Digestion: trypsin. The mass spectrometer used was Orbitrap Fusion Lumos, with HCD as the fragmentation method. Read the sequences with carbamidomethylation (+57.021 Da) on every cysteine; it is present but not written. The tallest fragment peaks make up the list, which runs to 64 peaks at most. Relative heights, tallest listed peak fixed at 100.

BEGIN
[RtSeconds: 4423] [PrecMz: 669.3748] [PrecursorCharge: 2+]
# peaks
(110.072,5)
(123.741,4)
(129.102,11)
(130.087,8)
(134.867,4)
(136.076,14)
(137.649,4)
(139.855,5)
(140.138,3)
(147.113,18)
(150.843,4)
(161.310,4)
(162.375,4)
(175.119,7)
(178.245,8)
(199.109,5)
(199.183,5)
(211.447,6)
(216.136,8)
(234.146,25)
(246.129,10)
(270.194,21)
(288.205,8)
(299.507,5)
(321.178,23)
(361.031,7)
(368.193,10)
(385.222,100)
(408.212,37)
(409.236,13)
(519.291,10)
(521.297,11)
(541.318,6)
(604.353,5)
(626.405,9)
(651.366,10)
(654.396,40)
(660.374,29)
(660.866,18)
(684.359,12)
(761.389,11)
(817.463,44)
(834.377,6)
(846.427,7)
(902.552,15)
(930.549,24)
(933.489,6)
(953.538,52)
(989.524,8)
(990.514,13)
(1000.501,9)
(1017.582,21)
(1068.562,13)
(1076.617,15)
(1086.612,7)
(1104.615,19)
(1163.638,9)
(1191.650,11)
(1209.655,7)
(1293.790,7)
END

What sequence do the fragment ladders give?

The precursor, m/z 669.3748 with charge state 2+, has neutral mass 1336.735 Da.

For the y series, read from the C-terminus and start from water plus a proton (19.018):
y1 147.113: +128.095 = K
y2 234.146: +87.033 = S
y3 321.178: +87.032 = S
y4 408.212: +87.034 = S
y5 521.297: +113.085 = L/I
y6 684.359: +163.062 = Y
y ion 953.538: +269.179 = a gap (could be L/I + R, in either order)
y ion 1068.562: +115.024 = tentatively D
How far from the last y ion to MH+? 269.18 = a gap (could be L/I + R, in either order)

Reading from the N-terminal end, the b series starts at a proton (1.007):
b2 270.194: +269.187 = a gap (could be L/I + R, in either order)
b3 385.222: +115.028 = tentatively D
b ion 541.318: +156.096 = a gap (could be R, or G + V, in either order)
b ion 654.396: +113.078 = L/I
b ion 817.463: +163.067 = Y
b ion 930.549: +113.086 = L/I
b ion 1017.582: +87.033 = S
b ion 1104.615: +87.033 = S
b ion 1191.650: +87.035 = S
Gap from the last b ion to MH+ - H2O: 128.08 = K

The steps fix (269.187 Da)(115.028 Da)(156.096 Da)LYLSSSK, where a mass stands for residues that they leave open. I and L are not distinguished.

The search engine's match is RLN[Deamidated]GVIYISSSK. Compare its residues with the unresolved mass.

269.187 = RL (calculated 269.185)
115.028 = N[Deamidated] (calculated 115.027)
156.096 = GV (calculated 156.090)
Its calculated mass is 1336.735 Da, and the precursor gives 1336.735.

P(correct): 0.99
Identified fragments: y_1-H2O+ (129.102), y_1-NH3+ (130.087), imm. Y (136.076), y_1+ (147.113), y_2-H2O+ (216.136), y_2+ (234.146), b_2+ (270.194), y_3+ (321.178), b_3-NH3+ (368.193), b_3+ (385.222), y_4+ (408.212), b_7++ (409.236), y_5+ (521.297), b_5+ (541.318), a_6+ (626.405), b_6+ (654.396), p-H2O++ (660.374), p-NH3++ (660.866), y_6+ (684.359), b_7+ (817.463), a_8+ (902.552), b_8+ (930.549), y_9+ (953.538), b_9+ (1017.582), y_10+ (1068.562), a_10+ (1076.617), b_10-H2O+ (1086.612), b_10+ (1104.615), y_11-H2O+ (1163.638), b_11+ (1191.650)